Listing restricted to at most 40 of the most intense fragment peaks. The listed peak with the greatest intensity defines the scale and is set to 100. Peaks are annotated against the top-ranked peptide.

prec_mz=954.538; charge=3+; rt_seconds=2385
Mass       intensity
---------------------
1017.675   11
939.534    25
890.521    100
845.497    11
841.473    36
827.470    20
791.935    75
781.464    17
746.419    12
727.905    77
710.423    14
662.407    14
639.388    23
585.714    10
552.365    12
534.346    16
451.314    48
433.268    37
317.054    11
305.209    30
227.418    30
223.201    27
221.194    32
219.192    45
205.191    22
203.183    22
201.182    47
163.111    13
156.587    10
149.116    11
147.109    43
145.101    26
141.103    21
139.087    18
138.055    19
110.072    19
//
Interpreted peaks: [(451.31, "y1"), (552.37, "y2"), (639.39, "y3"), (710.42, "y4"), (781.46, "y5"), (939.53, "y7"), (433.27, "b1"), (727.91, "b7^2"), (791.94, "b8^2"), (841.47, "b9^2"), (534.35, "y2-18"), (305.21, "tag ion")]
Proposed sequence: (itraq8)-QTK(itraq8)PEFDQVLQGTAASTK(itraq8) - high
Modifications: an iTRAQ 8-plex tag on the N-terminus, an iTRAQ 8-plex tag on K3 and an iTRAQ 8-plex tag on K18 | Monoisotopic mass: 2860.6063 Da | Bonds covered: 10 of 17 | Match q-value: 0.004 | Measured neutral mass: 2860.592 Da

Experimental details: Taxon: Capra hircus. Conditions of this sample: strain: Anhui white goat; material: ovary; itraq mix: prepubertal and pubertal ovaries. The proteins had been digested by trypsin. The instrument was Q Exactive HF.